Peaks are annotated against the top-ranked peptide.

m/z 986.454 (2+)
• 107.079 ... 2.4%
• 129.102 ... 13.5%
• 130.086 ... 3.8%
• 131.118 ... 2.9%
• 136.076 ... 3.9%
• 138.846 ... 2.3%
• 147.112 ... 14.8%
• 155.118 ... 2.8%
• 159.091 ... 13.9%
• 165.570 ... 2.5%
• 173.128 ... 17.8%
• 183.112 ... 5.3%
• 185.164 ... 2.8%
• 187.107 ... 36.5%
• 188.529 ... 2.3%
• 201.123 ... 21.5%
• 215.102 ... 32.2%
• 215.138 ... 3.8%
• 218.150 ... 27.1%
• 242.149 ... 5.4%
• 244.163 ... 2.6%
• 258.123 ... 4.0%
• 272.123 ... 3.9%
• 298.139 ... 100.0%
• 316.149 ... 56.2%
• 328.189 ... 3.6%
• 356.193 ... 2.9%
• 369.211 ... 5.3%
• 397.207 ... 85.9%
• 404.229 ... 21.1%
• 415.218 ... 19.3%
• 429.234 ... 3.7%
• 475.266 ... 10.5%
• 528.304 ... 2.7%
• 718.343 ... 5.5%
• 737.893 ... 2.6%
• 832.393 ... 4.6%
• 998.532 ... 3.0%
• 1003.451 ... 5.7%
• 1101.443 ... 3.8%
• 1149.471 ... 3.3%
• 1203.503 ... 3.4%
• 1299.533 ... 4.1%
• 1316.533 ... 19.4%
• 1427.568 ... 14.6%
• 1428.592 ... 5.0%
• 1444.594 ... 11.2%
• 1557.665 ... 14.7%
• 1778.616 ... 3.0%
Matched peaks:
ion	m/z
y_1	147.112
y_2	218.150
y_3	404.229
y_4	475.266
y_6	718.343
y_7	832.393
y_9	1003.451
y_13	1444.594
b_2	215.102
b_3	316.149
b_4	415.218
b_5	528.304
y_1-H2O	129.102
y_1-NH3	130.086
y_2-NH3	201.123
y_13-NH3	1427.568
b_3-H2O	298.139
b_4-H2O	397.207
a_2	187.107
internal LQ	242.149
internal AW	258.123
imm W	159.091
Best match: DVTVLQN[Ammonia-loss]TDGNNNEAWAK
Certainty: 60%
Lower-ranked matches: DVTVLQNTDGN[Ammonia-loss]NNEAWAK (confidence 5%)
Positional isomers that this scan does not fully resolve.

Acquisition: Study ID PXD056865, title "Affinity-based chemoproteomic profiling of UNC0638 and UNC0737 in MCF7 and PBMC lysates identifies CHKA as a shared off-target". Species of origin: Homo sapiens. Recorded for this sample: strain: peripheral blood mononuclear cells; material: whole cell lysate; extract: affinity pull-down on immobilised UNC0965 (biotinylated UNC0638). The enzyme used for digestion was trypsin. Analysis was carried out on Q Exactive. The peak lists were processed by MaxQuant, which moves fragments of known charge to their 1+ m/z.